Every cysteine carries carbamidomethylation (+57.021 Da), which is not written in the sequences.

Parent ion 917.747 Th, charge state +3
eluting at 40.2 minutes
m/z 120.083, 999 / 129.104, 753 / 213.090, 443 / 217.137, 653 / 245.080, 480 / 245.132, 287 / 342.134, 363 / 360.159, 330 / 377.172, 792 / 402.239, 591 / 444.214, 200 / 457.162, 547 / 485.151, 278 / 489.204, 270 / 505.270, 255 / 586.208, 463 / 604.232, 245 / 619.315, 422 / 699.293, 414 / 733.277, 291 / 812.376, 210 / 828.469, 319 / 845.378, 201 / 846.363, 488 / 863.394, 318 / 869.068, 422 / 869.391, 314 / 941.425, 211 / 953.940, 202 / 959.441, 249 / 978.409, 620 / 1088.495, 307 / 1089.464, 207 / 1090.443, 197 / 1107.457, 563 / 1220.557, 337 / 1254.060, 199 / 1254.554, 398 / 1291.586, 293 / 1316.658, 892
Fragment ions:
m/z 377.172: y3 +KDD
m/z 505.270: y4 +K
m/z 619.315: y5 +N
m/z 863.394: y7 +ED
m/z 978.409: y8 +D
m/z 1107.457: y9 +E
m/z 1220.557: y10 +L
m/z 1291.586: y11 +A
m/z 1254.060: y21 2+
m/z 245.132: b2 +FP
m/z 360.159: b3 +D
m/z 489.204: b4 +E
m/z 604.232: b5 +D
m/z 733.277: b6 +E
m/z 846.363: b7 +I
m/z 959.441: b8 +L
m/z 1088.495: b9 +E
m/z 845.378: y7-H2O
m/z 1090.443: y9-NH3
m/z 941.425: b8-H2O
m/z 217.137: a2
m/z 213.090: PD internal
m/z 245.080: DE internal
m/z 342.134: PDE internal
m/z 444.214: KDEA internal
m/z 457.162: PDED internal
m/z 586.208: PDEDE internal
m/z 699.293: PDEDEI internal
m/z 120.083: immonium F
m/z 1254.554: y21 2+ isotope
Peptide: FPDEDEILEKDEALEDEDNKKDD (confident)
Theoretical neutral mass: 2750.1930 Da; Share of listed intensity explained: 74%; Bonds covered: 16 of 22; From protein: Eukaryotic translation initiation factor 2 subunit 2 (EIF2S2, P20042); Measured neutral mass: 2750.219 Da; Order not shown by the fragments: F1-P2, K10-E12, E17-D18, K21-D23

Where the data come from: The sample is from Homo sapiens. Fragmentation: HCD.